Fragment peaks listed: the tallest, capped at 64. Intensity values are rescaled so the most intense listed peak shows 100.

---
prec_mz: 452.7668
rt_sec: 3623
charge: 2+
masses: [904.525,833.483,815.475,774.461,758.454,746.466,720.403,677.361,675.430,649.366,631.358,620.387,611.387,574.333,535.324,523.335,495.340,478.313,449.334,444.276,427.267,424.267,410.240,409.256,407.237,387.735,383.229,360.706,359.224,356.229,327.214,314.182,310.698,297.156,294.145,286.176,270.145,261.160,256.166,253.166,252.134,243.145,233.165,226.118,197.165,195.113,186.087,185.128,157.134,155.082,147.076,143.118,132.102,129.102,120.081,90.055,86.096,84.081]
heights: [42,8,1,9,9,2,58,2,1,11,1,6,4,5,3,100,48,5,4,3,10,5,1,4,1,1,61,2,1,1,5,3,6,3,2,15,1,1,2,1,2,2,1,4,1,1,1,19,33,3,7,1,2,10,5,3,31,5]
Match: ALANKLFGA, 99%
Elemental formula: C42H69N11O11
Mass error: +1.4 ppm
Matched intensity: 45%
Backbone bonds with an ion: 7 of 8
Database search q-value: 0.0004
Protein's organism: Homo sapiens
Precursor neutral mass: 903.519 Da
Stretches of unproven order: K5-L6
Assigned peaks: 720.40 (y(7)) | 904.53 (prec) | 157.13 (a(2)) | 86.10 (imm(L/I)) | 185.13 (b(2)) | 649.37 (y(6)) | 427.27 (internal LANK) | 758.45 (b(7)) | 833.48 (y(8)) | 147.08 (y(2)) | 120.08 (imm(F)) | 84.08 (imm(K-NH3)) | 611.39 (b(6)) | 535.32 (y(5)) | 90.06 (y(1)) | 314.18 (internal ANK) | 294.15 (y(3)) | 256.17 (b(3)) | 360.71 (y(7)^2) | 356.23 (internal NKL) | 815.48 (b(8))
Probably mixed in: RLGPVPPGL (2+), giving 132.10 (y(1)) | 286.18 (y(3)) | 327.21 (b(3)) | 383.23 (y(4)) | 424.27 (b(4)) | 523.34 (b(5)) | 620.39 (b(6)) | 774.46 (b(8))

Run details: The sample comes from Homo sapiens. Experimental condition: run type: fraction series; strain: SK-N-MC expressing HLA-A*02:01; material: cells; health: Ewing sarcoma; treatment: untreated; extract: HLA class I peptides (bb7.2 immunoprecipitation); fraction: 2. Digestion enzyme: none used. Data were collected on Orbitrap Fusion.